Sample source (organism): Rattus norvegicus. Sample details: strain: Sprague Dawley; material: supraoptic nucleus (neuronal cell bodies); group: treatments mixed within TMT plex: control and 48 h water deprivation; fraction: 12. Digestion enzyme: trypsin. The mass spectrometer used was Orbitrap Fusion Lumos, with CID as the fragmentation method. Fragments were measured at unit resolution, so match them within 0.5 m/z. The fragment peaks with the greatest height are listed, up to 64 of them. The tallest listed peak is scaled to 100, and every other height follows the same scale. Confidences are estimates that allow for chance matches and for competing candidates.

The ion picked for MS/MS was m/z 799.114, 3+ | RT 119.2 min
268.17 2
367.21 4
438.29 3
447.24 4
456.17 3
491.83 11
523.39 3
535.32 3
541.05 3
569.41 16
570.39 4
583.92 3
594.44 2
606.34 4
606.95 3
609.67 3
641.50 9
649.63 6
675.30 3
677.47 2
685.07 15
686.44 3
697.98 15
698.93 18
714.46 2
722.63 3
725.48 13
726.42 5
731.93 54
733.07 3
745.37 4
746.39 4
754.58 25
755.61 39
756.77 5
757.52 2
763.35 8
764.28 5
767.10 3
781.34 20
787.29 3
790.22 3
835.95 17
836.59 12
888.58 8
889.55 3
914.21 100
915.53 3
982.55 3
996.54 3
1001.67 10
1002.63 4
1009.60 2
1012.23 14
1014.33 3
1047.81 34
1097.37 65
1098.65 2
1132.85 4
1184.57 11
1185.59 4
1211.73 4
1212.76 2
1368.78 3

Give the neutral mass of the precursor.
2394.320 Da, calculated as (m/z − 1.00728) × 3.

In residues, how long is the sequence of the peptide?
Length: 20 residues.

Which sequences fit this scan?
[TMTpro]-AATESFASDPILYRPVAVAL, 99%

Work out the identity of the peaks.
914.21: b14^2, 1097.37: b18^2, 1047.81: b17^2, 754.58: b12^2, 835.95: b13^2, 569.41: y6, 697.98: b11^2, 1012.23: b16^2, 725.48: y7, 1184.57: b9, 491.83: b7^2, 1001.67: y9, 641.50: b10^2, 888.58: y8, 726.42: y7 13C, 1211.73: y11, 1002.63: y9 13C, 606.34: y11^2, 447.24: b2, 1132.85: b19^2, 1185.59: b9 13C, 570.39: y6 13C, 915.53: y17-H2O^2, 889.55: y8 13C, 982.55: b7, 677.47: b4, 1212.76: y11 13C

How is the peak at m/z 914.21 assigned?
The ion observed at m/z 914.21 is b14^2. It represents the first 14 residues (AATESFASDPILYR), charge 2+.

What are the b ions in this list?
b2, b4, b7, b9, b10, b11, b12, b13, b14, b16, b17, b18 and b19.